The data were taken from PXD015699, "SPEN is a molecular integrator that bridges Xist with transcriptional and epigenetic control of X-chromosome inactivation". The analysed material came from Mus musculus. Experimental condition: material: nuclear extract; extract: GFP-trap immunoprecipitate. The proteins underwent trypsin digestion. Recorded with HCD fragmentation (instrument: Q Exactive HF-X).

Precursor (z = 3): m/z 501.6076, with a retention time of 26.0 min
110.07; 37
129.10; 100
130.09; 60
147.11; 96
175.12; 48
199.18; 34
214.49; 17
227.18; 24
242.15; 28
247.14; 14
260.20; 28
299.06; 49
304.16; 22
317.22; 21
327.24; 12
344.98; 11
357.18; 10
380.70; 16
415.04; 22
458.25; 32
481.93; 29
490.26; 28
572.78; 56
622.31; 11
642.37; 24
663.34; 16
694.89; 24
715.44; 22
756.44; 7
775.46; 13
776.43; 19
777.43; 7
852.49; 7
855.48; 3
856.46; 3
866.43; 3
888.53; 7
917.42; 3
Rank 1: NGERPPHEVQVIK (confidence 99%)
Error: +0.6 ppm | Backbone bonds with an ion: 7 of 12 | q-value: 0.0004 | Observed mass: 1501.801 Da
Fragment ions: 110.07 (immonium H), 129.10 (y1-H2O), 130.09 (y1-NH3), 147.11 (y1), 260.20 (y2), 357.18 (internal EVQ), 572.78 (b10++), 622.31 (b11++), 694.89 (y12++), 715.44 (y6), 852.49 (y7), 917.42 (b8)